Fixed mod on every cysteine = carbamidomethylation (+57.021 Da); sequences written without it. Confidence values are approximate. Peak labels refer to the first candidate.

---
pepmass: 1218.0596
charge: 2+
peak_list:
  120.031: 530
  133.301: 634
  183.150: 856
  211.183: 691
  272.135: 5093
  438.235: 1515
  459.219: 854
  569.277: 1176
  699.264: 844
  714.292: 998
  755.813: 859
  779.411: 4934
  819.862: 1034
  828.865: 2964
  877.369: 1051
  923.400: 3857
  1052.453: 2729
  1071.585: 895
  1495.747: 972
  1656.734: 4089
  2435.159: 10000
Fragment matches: 438.24: y(3), 569.28: y(4), 779.41: y(6), 272.14: b(2), 923.40: b(8), 1052.45: b(9), 714.29: b(12)++, 1656.73: b(14), 828.87: b(14)++, 877.37: b(15)++, 755.81: b(13)-H2O++, 819.86: b(14)-H2O++
Proposed sequence: RN(+0.98)GHNEVDEPMFTQPLMYQK (confidence 80%) / RNGHN(+0.98)EVDEPMFTQPLMYQK (confidence 5%) / none of these (confidence 15%)
Source protein: 2-oxoglutarate dehydrogenase, mitochondrial (LOC113495459, A0A7E5VP95) | Position in protein: 522-541 | Organism: Trichoplusia ni | Measured neutral mass: 2434.105 Da

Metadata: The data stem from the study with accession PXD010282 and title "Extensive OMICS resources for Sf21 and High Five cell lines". The study covers Spodoptera frugiperda and Trichoplusia ni. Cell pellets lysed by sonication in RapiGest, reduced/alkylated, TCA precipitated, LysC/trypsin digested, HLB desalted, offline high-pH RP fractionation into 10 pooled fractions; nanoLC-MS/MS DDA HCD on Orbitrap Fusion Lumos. Enzyme: trypsin. Where isotope peaks gave a fragment's charge, it was converted to its singly charged m/z.